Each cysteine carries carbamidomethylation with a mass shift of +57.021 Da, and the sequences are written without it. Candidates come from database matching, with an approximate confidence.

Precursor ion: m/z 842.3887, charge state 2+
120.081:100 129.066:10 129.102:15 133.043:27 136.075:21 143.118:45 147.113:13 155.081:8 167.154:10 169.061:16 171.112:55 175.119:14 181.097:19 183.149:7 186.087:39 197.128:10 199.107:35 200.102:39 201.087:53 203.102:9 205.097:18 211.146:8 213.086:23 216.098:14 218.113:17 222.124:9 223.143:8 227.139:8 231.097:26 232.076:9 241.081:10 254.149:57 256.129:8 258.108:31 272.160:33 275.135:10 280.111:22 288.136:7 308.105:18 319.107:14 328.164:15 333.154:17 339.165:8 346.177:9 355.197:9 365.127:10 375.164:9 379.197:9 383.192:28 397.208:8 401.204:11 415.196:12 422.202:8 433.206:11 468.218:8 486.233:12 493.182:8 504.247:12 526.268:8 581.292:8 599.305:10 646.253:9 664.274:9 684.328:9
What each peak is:
120.081	F immonium
133.043	C(cam) immonium
143.118	a2
171.112	b2
181.097	internal PT-H2O
186.087	internal GQ
199.107	internal PT
200.102	y2-H2O
201.087	y2-NH3
203.102	internal TE-CO
205.097	internal FG
213.086	internal TE-H2O
218.113	y2
231.097	internal TE
232.076	internal AC
254.149	b3-H2O
258.108	y3-NH3
272.160	b3
275.135	y3
280.111	internal CF-CO
308.105	internal CF
319.107	internal SAC
328.164	internal PTF-H2O
333.154	internal FGQ
346.177	internal PTF
365.127	internal CFG
383.192	b4-H2O
397.208	internal PTPT
401.204	b4
422.202	y4
433.206	internal PTFS
504.247	internal PTFSA
581.292	b6-H2O
599.305	b6
664.274	internal PTFSAC
Ranking:
1. GITEPTPTFSACFGQA, 90%
PTMs: only the fixed ones
Calculated mass: 1682.7610 Da
Error: +1.1 ppm
Explained intensity: 74%
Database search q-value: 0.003

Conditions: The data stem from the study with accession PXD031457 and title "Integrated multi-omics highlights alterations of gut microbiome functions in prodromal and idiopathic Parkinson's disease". Sample details: organism: human gut metagenome; material: feces. The proteins underwent trypsin digestion. Spectra from Q Exactive HF.